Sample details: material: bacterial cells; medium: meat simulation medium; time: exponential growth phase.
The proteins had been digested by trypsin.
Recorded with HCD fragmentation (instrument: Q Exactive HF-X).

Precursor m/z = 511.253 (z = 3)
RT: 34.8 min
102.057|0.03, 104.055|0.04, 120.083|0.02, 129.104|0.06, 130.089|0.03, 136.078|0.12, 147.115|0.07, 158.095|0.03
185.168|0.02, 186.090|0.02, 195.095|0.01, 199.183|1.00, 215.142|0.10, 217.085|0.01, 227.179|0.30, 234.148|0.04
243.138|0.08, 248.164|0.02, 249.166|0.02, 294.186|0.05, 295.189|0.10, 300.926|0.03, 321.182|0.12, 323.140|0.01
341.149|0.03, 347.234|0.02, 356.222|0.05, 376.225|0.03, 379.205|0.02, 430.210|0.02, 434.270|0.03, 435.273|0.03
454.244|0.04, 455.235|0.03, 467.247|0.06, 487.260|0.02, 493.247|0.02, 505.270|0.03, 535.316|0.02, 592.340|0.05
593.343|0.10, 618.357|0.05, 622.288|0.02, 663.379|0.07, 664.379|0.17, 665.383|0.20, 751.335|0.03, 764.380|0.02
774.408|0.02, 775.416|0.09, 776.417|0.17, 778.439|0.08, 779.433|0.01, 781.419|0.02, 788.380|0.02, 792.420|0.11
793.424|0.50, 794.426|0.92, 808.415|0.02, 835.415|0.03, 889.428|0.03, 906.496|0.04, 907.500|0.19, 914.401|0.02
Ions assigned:
147.115 → y1 +K
376.225 → y3 +TQ
505.270 → y4 +E
618.357 → y5 +L
781.419 → y6 +Y
622.288 → b5
751.335 → b6 +E
914.401 → b7 +Y
129.104 → y1-H2O
130.089 → y1-NH3
487.260 → y4-H2O
120.083 → b2-H2O++
102.057 → Imm-E
136.078 → Imm-Y
Suggested sequence: KQSYDEYLETQK (highly likely, 90%)
Modifications: none
Molecular formula: C67H102N16O25
Calculated mass: 1530.7202 Da
Backbone bonds with an ion: 6 of 11
Protein's organism: Brochothrix thermosphacta
Neutral mass: 1530.737 Da
Probably mixed in: LIEAGTISSK/2 at m/z 509.80, with b2 227.179, y2 234.148, y3 321.182, b3 356.222, y4 434.270, y5 535.316, y6 592.340, y7 663.379, y8 792.420